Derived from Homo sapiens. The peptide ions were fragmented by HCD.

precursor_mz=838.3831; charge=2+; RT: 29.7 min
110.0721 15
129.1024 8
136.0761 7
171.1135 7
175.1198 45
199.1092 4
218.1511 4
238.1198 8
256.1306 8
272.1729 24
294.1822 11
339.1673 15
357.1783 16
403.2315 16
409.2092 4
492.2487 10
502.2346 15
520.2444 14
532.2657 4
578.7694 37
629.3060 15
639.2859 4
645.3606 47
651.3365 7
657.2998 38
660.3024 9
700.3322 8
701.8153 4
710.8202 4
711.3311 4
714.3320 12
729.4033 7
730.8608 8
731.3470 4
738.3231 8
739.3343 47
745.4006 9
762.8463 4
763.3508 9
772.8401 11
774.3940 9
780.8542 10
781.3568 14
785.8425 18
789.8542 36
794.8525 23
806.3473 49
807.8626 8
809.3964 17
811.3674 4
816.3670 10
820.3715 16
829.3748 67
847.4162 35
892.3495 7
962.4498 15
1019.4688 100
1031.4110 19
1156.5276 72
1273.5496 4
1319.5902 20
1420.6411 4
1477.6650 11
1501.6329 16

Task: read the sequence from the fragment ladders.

The uncharged mass of the precursor at m/z 838.3831 (2+) is 1674.752 Da.

With water plus a proton (19.018) as the starting point, the y ladder from the C-terminus reads:
y1 175.1198: +156.1020 = R
y3 403.2315: +228.1117 = a gap that may be D + L/I, or E + V, or M + P (this step gives no order)
y4 532.2657: +129.0342 = tentatively E
y5 645.3606: +113.0949 = L/I
y7 847.4162: +202.0556 = a gap that may be D + S (this step gives no order)
y8 962.4498: +115.0336 = D
y9 1019.4688: +57.0190 = G
y10 1156.5276: +137.0588 = H
y11 1319.5902: +163.0626 = Y
y12 1420.6411: +101.0509 = T
y13 1477.6650: +57.0239 = G
Spacing between the final y ion and MH+: 198.09 = a gap that may be P + T (this step gives no order)

For the b series, read from the N-terminus and start from a proton (1.007):
b2 199.1092: +198.1019 = a gap that may be P + T (this step gives no order)
b3 256.1306: +57.0214 = G
b4 357.1783: +101.0477 = T
b5 520.2444: +163.0661 = Y
b6 657.2998: +137.0554 = H
b7 714.3320: +57.0322 = G
b 1031.4110: +317.0790 = residues not identified by this step
b 1273.5496: +242.1386 = a gap that may be E + L/I, or K + N (this step gives no order)
Taking water and the last b ion from MH+ leaves 384.20 = residues not identified by this step

From these steps alone: [gap 198.1019]GTYHGD[gap 202.0556]L[gap 129.0342][gap 228.1117]R. Leu and Ile weigh the same, so both are written L.

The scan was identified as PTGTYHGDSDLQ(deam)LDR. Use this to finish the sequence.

198.1019 = PT (calculated 198.100)
202.0556 = SD (calculated 202.059)
129.0342 = Q(deam) (calculated 129.043)
228.1117 = LD (calculated 228.111)
Calculated mass 1674.749 Da; observed 1674.752 Da.

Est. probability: 99%
Assigned peaks:
175.1198 → y1
403.2315 → y3
532.2657 → y4
645.3606 → y5
847.4162 → y7
962.4498 → y8
1019.4688 → y9
1156.5276 → y10
578.7694 → y10 2+
1319.5902 → y11
660.3024 → y11 2+
1420.6411 → y12
710.8202 → y12 2+
1477.6650 → y13
739.3343 → y13 2+
789.8542 → y14 2+
199.1092 → b2
256.1306 → b3
357.1783 → b4
520.2444 → b5
657.2998 → b6
714.3320 → b7
1031.4110 → b10
1273.5496 → b12
1501.6329 → b14
701.8153 → y12-H2O 2+
780.8542 → y14-H2O 2+
781.3568 → y14-NH3 2+
238.1198 → b3-H2O
339.1673 → b4-H2O
502.2346 → b5-H2O
639.2859 → b6-H2O
171.1135 → a2
492.2487 → a5
629.3060 → a6
829.3748 → prec-H2O 2+
110.0721 → H immonium
136.0761 → Y immonium